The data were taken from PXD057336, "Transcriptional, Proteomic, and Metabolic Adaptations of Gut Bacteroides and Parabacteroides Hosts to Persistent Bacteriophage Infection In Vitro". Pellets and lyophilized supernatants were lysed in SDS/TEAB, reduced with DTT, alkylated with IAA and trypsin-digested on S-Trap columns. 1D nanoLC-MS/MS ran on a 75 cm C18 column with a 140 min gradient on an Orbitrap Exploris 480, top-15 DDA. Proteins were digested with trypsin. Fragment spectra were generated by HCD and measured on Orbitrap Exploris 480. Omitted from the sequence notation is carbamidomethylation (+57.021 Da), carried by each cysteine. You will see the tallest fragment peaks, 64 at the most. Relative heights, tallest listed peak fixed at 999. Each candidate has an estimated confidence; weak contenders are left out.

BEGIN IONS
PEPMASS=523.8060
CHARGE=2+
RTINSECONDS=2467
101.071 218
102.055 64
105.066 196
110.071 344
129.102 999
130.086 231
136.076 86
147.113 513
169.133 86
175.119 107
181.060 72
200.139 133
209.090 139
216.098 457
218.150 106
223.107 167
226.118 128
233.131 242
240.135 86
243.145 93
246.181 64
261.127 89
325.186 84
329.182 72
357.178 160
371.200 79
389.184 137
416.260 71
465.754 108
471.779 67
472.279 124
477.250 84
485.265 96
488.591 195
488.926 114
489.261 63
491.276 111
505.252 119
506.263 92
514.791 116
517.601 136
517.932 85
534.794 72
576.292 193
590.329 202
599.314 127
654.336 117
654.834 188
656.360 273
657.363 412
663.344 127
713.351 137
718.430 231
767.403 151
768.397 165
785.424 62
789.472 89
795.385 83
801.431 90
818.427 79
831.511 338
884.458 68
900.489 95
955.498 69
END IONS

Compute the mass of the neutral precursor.
1045.597 Da, obtained as 2 × (m/z − 1.00728).

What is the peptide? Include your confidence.
SQLKICAVK [confident, 99%]

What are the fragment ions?
Q immonium = 101.071 | y1-H2O+ = 129.102 | y1-NH3+ = 130.086 | y1+ = 147.113 | b2+ = 216.098 | y2+ = 246.181 | b3+ = 329.182 | y7++ = 416.260 | y8-NH3++ = 471.779 | y4+ = 477.250 | y5+ = 590.329 | y6+ = 718.430 | b7+ = 801.431 | y7+ = 831.511 | b8+ = 900.489

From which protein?
Chaperonin GroEL (groEL, Q8A6P8, Bacteroides thetaiotaomicron), residues 269 to 277; the same sequence is also encoded elsewhere (other genes: 2).

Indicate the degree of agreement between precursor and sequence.
With a calculated m/z of 523.8050, the error comes to +2.0 ppm.

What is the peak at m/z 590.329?
Ion: y5+. m/z: 590.329. Corresponds to the last 5 residues (ICAVK), charge 1+.

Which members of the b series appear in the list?
b2, b3, b7 and b8.